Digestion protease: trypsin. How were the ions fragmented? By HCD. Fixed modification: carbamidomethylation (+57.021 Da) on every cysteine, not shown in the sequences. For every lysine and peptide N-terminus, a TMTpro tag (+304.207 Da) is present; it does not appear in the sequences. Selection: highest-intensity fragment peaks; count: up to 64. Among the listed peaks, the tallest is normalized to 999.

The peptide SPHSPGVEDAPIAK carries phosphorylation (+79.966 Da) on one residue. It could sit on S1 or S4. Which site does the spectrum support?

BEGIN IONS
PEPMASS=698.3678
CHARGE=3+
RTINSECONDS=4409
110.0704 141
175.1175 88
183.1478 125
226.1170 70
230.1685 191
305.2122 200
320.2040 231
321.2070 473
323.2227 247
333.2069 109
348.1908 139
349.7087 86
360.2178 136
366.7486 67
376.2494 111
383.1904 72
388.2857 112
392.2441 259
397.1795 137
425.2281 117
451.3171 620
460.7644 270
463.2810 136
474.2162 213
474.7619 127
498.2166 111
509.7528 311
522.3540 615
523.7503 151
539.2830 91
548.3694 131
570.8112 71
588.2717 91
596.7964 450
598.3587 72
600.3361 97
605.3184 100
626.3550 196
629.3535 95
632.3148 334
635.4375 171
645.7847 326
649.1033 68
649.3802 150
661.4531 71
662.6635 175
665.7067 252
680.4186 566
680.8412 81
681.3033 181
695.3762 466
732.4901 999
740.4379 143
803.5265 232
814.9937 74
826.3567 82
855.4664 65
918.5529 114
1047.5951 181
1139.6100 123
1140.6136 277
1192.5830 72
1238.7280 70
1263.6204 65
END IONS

S4 is the site: SPHS(+79.97)PGVEDAPIAK. On the basis of b1 at 392.2441 and b3 at 626.3550, the site that fits is S4, not S1.

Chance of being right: 99%
What each peak is: immonium H 110.0704; intact tag 305.2122; b4-98^2 348.1908; y4^2 366.7486; int. PGVE 383.1904; b1 392.2441; b4^2 397.1795; b6-98^2 425.2281; y1 451.3171; b6^2 474.2162; b7-98^2 474.7619; int. PGVED 498.2166; y2 522.3540; b7^2 523.7503; b8-98^2 539.2830; b8^2 588.2717; b9-98^2 596.7964; a3 598.3587; b3 626.3550; b10-98^2 632.3148; y3 635.4375; b9^2 645.7847; p-98^3 665.7067; b11-98^2 680.8412; b10^2 681.3033; b4-98 695.3762; y4 732.4901; y5 803.5265; y6 918.5529; y7 1047.5951; b9-98 1192.5830; b10-98 1263.6204